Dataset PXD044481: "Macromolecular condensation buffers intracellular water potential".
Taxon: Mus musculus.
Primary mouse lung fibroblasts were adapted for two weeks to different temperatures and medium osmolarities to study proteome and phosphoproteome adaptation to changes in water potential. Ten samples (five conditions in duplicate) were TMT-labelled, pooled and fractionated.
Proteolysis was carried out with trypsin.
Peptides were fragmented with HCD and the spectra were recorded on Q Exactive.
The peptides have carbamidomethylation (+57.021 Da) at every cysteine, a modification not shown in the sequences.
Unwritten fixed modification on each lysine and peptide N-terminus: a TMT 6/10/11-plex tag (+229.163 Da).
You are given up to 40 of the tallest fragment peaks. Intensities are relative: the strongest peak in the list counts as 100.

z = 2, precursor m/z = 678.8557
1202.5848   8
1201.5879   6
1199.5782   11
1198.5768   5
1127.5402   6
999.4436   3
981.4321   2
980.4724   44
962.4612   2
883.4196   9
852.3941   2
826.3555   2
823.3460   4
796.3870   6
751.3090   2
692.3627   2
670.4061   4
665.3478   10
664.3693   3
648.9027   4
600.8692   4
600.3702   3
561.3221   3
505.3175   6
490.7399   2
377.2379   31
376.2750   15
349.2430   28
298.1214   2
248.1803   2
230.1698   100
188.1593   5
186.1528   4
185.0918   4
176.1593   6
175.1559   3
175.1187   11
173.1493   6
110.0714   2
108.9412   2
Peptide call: FPSMCEK (near certain, 99%)
PTMs: only the fixed ones
Formula: C54[13C]8H99N11[15N]2O16S2
Monoisotopic mass: 1355.6983 Da
Explained intensity: 72%
Cleavages seen: 6 of 6
Identified fragments: 230.17 -> intact tag, 980.47 -> y6, 377.24 -> b1, 349.24 -> a1, 376.28 -> y1, 665.35 -> y3, 883.42 -> y5, 505.32 -> y2, 796.39 -> y4, 185.09 -> PS internal, 561.32 -> b3, 664.37 -> a4, 962.46 -> y6-H2O, 981.43 -> b6, 490.74 -> y6 2+, 692.36 -> b4, 852.39 -> b5